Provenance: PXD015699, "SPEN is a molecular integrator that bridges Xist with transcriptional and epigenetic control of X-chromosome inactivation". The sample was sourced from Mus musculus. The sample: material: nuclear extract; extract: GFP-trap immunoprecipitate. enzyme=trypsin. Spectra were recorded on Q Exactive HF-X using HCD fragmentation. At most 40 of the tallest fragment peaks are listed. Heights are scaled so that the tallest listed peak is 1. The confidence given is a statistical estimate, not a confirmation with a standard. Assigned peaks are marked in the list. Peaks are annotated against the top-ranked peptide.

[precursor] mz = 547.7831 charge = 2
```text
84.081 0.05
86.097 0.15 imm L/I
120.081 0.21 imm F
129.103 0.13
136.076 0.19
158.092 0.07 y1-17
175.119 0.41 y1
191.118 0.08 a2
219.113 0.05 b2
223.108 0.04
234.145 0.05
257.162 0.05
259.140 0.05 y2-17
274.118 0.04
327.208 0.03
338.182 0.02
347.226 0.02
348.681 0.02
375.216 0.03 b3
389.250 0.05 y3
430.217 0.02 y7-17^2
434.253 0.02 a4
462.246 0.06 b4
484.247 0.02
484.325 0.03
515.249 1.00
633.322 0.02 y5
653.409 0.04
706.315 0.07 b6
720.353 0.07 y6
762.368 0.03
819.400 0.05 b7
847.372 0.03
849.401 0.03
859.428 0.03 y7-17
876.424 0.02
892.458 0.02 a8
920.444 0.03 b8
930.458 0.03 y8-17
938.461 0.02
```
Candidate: FARSDELTR [near certain]
Modified residues: none | Formula: C46H75N15O16 | Calculated monoisotopic mass: 1093.5516 Da | Mass error: +0.0 ppm | Bond coverage: 6 of 8 | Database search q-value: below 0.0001 | Stretches of unproven order: F1-A2, D5-E6